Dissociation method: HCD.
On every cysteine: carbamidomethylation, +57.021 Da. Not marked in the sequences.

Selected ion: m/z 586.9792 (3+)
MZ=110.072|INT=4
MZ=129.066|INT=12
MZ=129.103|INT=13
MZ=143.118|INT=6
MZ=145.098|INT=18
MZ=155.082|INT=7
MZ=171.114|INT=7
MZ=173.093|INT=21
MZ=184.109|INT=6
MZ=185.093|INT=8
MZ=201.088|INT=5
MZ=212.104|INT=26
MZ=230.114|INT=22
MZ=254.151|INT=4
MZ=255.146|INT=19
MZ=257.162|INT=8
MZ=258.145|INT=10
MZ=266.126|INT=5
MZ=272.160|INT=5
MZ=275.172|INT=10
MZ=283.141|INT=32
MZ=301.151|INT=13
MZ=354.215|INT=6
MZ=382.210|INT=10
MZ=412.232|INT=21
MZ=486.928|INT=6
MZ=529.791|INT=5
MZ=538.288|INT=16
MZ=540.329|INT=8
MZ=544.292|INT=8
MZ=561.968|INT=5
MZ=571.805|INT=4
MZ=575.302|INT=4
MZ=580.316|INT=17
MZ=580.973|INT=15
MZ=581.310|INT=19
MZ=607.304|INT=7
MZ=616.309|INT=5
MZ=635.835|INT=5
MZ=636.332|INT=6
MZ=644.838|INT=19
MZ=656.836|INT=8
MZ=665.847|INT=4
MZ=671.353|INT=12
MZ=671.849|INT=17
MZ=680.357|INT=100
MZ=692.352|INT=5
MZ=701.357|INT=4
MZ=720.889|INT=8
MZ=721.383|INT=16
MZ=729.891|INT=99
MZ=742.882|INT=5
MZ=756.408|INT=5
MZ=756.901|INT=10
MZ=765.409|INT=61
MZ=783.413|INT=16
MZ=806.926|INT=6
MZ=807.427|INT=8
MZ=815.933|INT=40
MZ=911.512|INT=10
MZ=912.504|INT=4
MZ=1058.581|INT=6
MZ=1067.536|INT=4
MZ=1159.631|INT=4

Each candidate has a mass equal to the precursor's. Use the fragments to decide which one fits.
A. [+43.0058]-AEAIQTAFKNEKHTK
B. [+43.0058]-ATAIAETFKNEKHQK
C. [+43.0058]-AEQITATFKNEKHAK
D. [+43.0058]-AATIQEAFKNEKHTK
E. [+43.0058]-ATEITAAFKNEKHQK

Result: B, [+43.0058]-ATAIAETFKNEKHQK.

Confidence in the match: 99%
Matched peaks: imm H = 110.072 | y1-H2O = 129.103 | TA-CO internal = 145.098 | TA-H2O internal = 155.082 | TA internal = 173.093 | AE internal = 201.088 | y2-H2O = 257.162 | y2-NH3 = 258.145 | HQ internal = 266.126 | y2 = 275.172 | b4-H2O = 382.210 | y3 = 412.232 | y8^2+ = 529.791 | y4 = 540.329 | y9-NH3^2+ = 571.805 | y9^2+ = 580.316 | parent-H2O^3+ = 580.973 | parent-NH3^3+ = 581.310 | y10-H2O^2+ = 635.835 | y10-NH3^2+ = 636.332 | y10^2+ = 644.838 | b12-NH3^2+ = 665.847 | y11-H2O^2+ = 671.353 | y11-NH3^2+ = 671.849 | y11^2+ = 680.357 | b7 = 701.357 | b13^2+ = 742.882 | y6-H2O = 765.409 | y6 = 783.413 | y7 = 911.512 | y8 = 1058.581 | y9 = 1159.631